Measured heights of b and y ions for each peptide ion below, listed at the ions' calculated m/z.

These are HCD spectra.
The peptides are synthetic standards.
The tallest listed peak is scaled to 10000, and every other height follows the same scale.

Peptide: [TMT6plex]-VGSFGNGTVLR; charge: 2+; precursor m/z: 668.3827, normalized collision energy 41
Mz 175.12 Int 10000 y1
Mz 288.20 Int 900 y2
Mz 329.24 Int 3301 b1
Mz 386.26 Int 1500 b2
Mz 387.27 Int 700 y3
Mz 473.29 Int 2800 b3
Mz 488.32 Int 500 y4
Mz 545.34 Int 800 y5
Mz 620.36 Int 2300 b4
Mz 677.38 Int 2500 b5
Mz 716.40 Int 1300 y7
Mz 791.42 Int 2000 b6
Mz 848.45 Int 2200 b7
Mz 863.47 Int 900 y8
Mz 949.49 Int 3201 b8
Mz 950.51 Int 1600 y9
Mz 1007.53 Int 4800 y10
Mz 1048.56 Int 600 b9

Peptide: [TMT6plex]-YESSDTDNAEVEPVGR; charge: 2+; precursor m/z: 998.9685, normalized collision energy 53
Mz 175.12 Int 9302 y1
Mz 232.14 Int 4099 y2
Mz 331.21 Int 1100 y3
Mz 393.23 Int 8101 b1
Mz 428.26 Int 10000 y4
Mz 522.28 Int 7300 b2
Mz 557.30 Int 500 y5
Mz 609.31 Int 3000 b3
Mz 656.37 Int 400 y6
Mz 696.34 Int 2000 b4
Mz 811.37 Int 5898 b5
Mz 912.41 Int 300 b6
Mz 970.50 Int 200 y9
Mz 1027.44 Int 2900 b7
Mz 1141.48 Int 800 b8

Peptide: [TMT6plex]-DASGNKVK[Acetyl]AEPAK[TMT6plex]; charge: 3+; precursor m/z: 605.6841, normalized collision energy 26
Mz 224.16 Int 300 y2 2+
Mz 272.69 Int 3000 y3 2+
Mz 337.21 Int 200 y4 2+
Mz 376.28 Int 3799 y1
Mz 401.72 Int 900 b6 2+
Mz 447.31 Int 700 y2
Mz 451.25 Int 800 b7 2+
Mz 457.78 Int 500 y6 2+
Mz 536.30 Int 2400 b8 2+
Mz 544.37 Int 10000 y3
Mz 571.82 Int 2200 b9 2+
Mz 636.34 Int 2700 b10 2+
Mz 673.41 Int 2200 y4
Mz 744.45 Int 3301 y5
Mz 802.43 Int 900 b6
Mz 901.49 Int 1500 b7
Mz 914.55 Int 1200 y6
Mz 1142.64 Int 300 b9
Mz 1271.68 Int 500 b10

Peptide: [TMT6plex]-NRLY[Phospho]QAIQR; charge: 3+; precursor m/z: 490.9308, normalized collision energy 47
Mz 175.12 Int 10000 y1
Mz 250.66 Int 3401 b2 2+
Mz 303.18 Int 2900 y2
Mz 307.20 Int 1600 b3 2+
Mz 344.21 Int 2700 b1
Mz 416.26 Int 2400 y3
Mz 428.72 Int 2700 b4 2+
Mz 487.30 Int 3201 y4
Mz 492.75 Int 3701 b5 2+
Mz 528.27 Int 900 b6 2+
Mz 615.36 Int 1600 y5
Mz 858.39 Int 600 y6
Mz 984.49 Int 500 b5

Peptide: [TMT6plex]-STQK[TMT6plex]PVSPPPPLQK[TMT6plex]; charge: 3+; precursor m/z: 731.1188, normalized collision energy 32
Mz 317.20 Int 300 b1
Mz 357.74 Int 500 y4 2+
Mz 376.28 Int 800 y1
Mz 406.27 Int 3000 y5 2+
Mz 418.25 Int 200 b2
Mz 452.29 Int 3301 b4 2+
Mz 454.79 Int 3000 y6 2+
Mz 500.81 Int 400 b5 2+
Mz 503.32 Int 6401 y7 2+
Mz 504.33 Int 900 y2
Mz 546.31 Int 300 b3
Mz 546.83 Int 200 y8 2+
Mz 550.35 Int 3799 b6 2+
Mz 593.86 Int 10000 b7 2+
Mz 617.42 Int 400 y3
Mz 642.39 Int 1801 b8 2+
Mz 690.92 Int 800 b9 2+
Mz 714.47 Int 2600 y4
Mz 739.44 Int 200 b10 2+
Mz 811.52 Int 5200 y5
Mz 823.52 Int 200 y11 2+
Mz 844.51 Int 200 b12 2+
Mz 903.57 Int 1100 b4
Mz 908.58 Int 4099 y6
Mz 938.08 Int 300 y13 2+
Mz 1000.62 Int 100 b5
Mz 1005.63 Int 3501 y7
Mz 1092.66 Int 900 y8
Mz 1099.69 Int 900 b6
Mz 1186.72 Int 2700 b7
Mz 1288.78 Int 600 y10